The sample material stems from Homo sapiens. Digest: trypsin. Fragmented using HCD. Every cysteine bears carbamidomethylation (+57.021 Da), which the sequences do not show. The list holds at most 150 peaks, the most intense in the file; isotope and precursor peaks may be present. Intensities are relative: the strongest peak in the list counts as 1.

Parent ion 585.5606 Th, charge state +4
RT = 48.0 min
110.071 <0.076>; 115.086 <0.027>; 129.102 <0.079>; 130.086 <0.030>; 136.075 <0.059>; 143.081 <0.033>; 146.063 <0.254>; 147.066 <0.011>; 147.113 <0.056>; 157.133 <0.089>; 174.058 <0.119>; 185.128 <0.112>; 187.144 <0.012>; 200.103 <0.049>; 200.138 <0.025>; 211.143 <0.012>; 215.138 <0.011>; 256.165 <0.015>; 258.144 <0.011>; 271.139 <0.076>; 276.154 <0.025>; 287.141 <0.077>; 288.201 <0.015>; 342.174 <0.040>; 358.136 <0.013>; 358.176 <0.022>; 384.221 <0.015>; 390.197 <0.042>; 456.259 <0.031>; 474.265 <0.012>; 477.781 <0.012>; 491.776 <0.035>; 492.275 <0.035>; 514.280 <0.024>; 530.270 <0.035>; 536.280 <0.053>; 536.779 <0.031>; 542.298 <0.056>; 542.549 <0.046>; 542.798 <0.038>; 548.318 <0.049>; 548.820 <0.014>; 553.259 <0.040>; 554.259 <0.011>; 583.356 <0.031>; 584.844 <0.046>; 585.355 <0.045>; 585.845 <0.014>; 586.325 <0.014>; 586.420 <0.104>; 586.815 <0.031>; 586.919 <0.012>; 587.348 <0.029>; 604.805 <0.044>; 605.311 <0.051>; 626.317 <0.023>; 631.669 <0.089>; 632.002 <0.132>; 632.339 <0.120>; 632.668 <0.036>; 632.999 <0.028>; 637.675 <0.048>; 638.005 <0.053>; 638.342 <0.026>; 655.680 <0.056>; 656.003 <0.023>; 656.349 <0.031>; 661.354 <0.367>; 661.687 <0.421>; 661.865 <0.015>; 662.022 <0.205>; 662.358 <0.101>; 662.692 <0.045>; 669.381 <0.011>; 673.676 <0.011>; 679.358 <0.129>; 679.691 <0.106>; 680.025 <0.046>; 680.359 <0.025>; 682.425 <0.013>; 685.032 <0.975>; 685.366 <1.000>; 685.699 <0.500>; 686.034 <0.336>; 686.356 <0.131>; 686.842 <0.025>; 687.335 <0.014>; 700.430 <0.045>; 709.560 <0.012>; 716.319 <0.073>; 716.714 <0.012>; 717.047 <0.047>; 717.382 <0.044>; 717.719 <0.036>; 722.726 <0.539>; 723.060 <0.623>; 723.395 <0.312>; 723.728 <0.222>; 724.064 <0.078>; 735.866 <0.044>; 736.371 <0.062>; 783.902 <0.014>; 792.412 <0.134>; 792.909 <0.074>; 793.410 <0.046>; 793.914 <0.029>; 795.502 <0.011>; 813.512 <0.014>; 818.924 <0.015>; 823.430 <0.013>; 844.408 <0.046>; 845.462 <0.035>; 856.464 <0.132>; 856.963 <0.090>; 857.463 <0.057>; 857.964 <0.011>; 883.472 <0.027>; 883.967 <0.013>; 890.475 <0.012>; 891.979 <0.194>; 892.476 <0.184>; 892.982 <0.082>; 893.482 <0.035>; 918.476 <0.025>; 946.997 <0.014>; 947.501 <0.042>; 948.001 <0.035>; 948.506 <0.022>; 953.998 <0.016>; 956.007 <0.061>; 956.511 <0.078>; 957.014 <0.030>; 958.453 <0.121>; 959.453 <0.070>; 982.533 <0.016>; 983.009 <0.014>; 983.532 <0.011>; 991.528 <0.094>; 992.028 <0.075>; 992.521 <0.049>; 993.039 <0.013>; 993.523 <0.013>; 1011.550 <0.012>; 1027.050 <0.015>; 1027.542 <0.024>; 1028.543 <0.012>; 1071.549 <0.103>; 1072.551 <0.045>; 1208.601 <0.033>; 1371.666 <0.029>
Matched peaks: 147.113 y1, 276.154 y2, 390.197 y3, 553.259 y4, 716.319 y5, 958.453 y7, 1071.549 y8, 536.280 y8 2+, 1208.601 y9, 604.805 y9 2+, 1371.666 y10, 735.866 y11 2+, 792.412 y12 2+, 856.464 y13 2+, 891.979 y14 2+, 956.007 y15 2+, 637.675 y15 3+, 991.528 y16 2+, 661.354 y16 3+, 1027.050 y17 2+, 685.032 y17 3+, 722.726 y18 3+, 542.298 y18 4+, 174.058 b1, 287.141 b2, 358.176 b3, 129.102 y1-H2O, 130.086 y1-NH3, 258.144 y2-H2O, 783.902 y12-NH3 2+, 883.472 y14-NH3 2+, 946.997 y15-H2O 2+, 947.501 y15-NH3 2+, 983.009 y16-NH3 2+, 146.063 a1, 115.086 internal AA-CO, 143.081 internal AA, 157.133 internal IA-CO, 185.128 internal IA, 200.103 internal AQ, 200.138 internal AK, 256.165 internal IAA, 271.139 internal AAQ, 342.174 internal AAQA, 384.221 internal IAAQ, 110.071 imm(H), 136.075 imm(Y), 147.066 a1 13C, 536.779 y8 2+ 13C, 542.549 y18 4+ 13C, 542.798 y18 4+ 13C2, 554.259 y4 13C, 605.311 y9 2+ 13C, 638.005 y15 3+ 13C, 638.342 y15 3+ 13C2, 661.687 y16 3+ 13C, 662.022 y16 3+ 13C2, 662.358 y16 3+ 13C3, 685.366 y17 3+ 13C, 685.699 y17 3+ 13C2, 686.034 y17 3+ 13C3, 723.060 y18 3+ 13C, 723.395 y18 3+ 13C2, 723.728 y18 3+ 13C3, 736.371 y11 2+ 13C, 792.909 y12 2+ 13C, 793.410 y12 2+ 13C2, 793.914 y12 2+ 13C3, 856.963 y13 2+ 13C, 857.463 y13 2+ 13C2, 857.964 y13 2+ 13C3, 883.967 y14-NH3 2+ 13C, 892.476 y14 2+ 13C, 892.982 y14 2+ 13C2, 893.482 y14 2+ 13C3, 948.001 y15-NH3 2+ 13C, 948.506 y15-NH3 2+ 13C2, 956.511 y15 2+ 13C, 957.014 y15 2+ 13C2, 959.453 y7 13C, 992.028 y16 2+ 13C, 1072.551 y8 13C
Putative peptide: [Acetyl]-MIAAQAKLVYHLNKYYNEK (confidence 99%)
Chemical formula: C108H167N27O29S
Explained intensity: 80%
Bond coverage: 17 of 18
Source protein: Putative nucleotidyltransferase MAB21L1 (MAB21L1, Q13394)
Location: 1-19
Species: Homo sapiens
Observed mass: 2338.213 Da